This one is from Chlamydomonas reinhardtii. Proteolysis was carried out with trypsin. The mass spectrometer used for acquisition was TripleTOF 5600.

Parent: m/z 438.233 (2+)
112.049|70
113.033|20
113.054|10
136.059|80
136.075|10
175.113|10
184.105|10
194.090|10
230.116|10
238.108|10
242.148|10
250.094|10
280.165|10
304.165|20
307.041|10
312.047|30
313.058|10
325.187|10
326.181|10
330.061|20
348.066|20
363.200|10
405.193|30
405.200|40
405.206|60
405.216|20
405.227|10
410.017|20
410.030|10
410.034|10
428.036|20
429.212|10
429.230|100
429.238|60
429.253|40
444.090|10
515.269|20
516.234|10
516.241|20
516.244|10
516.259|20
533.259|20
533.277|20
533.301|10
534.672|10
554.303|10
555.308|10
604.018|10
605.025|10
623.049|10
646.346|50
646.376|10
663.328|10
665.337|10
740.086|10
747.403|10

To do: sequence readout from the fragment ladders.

Precursor neutral mass is 874.451 Da (m/z 438.233, charge state 2+).

Reading the y ions from the C-terminus, with water plus a proton (19.018) as the start:
y2 304.165: +285.147 = maybe E + R, or V + W; order not shown
y3 405.206: +101.041 = T
y4 533.277: +128.071 = Q
y5 646.346: +113.069 = L/I
y6 747.403: +101.057 = T
Mass difference, last y ion to MH+: 128.06 = Q

That gives QTLQT[285.147 Da]; these steps do not settle the rest. Leu and Ile weigh the same, so both are written L.

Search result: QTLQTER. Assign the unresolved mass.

Gap 285.147 -> ER (285.144)
The whole peptide comes to 874.451 Da, against 874.451 measured.

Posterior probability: 98%
Annotation: [(429.230, "precursor-H2O++"), (405.206, "y3"), (646.346, "y5"), (304.165, "y2"), (515.269, "y4-H2O"), (516.241, "y4-NH3"), (533.277, "y4"), (230.116, "b2"), (325.187, "b3-H2O"), (554.303, "b5-H2O"), (747.403, "y6")]